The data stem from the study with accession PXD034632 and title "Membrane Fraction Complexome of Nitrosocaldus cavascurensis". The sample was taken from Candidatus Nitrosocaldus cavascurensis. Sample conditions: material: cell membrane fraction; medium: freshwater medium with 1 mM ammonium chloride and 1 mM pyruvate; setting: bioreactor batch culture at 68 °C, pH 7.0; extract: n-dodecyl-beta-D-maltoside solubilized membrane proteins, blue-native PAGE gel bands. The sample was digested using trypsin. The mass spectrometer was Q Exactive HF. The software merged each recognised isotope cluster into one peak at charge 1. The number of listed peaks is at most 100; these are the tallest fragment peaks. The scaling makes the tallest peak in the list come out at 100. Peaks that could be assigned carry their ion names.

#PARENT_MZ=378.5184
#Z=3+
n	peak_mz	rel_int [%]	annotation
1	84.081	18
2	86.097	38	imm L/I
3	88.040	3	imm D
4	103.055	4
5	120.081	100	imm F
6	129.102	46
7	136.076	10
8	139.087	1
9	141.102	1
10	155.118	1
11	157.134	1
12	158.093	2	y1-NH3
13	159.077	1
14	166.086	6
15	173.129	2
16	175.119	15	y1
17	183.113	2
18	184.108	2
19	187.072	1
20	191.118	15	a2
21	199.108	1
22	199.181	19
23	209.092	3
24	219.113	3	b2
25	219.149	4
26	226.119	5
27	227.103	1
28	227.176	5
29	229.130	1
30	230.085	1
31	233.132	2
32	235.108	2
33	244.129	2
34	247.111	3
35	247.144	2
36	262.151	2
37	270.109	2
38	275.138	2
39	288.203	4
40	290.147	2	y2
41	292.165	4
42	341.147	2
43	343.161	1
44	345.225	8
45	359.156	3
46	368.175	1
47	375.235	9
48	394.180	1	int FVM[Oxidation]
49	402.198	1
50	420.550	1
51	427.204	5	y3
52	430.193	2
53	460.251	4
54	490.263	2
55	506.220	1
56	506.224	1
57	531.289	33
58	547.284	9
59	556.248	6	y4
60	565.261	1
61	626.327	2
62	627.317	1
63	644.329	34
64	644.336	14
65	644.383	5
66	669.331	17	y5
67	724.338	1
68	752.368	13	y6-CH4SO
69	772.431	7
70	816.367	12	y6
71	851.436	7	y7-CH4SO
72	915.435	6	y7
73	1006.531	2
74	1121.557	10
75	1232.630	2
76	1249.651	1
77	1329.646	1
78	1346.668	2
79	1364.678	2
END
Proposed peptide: AFVM[Oxidation]LEHDR
How sure: very high, 98%
Mods: oxidation on M4
Chemical formula: C49H76N14O15S
Calculated monoisotopic mass: 1132.5335 Da
Precursor mass error: -0.1 ppm
Matched intensity: 42%
Bond coverage: 7 of 8
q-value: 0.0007
Protein match: YNCE-like beta-propeller domain-containing protein (NCAV_0415, A0A2K5APS5)
Location: 534-542
Termini: one end was not made by the enzyme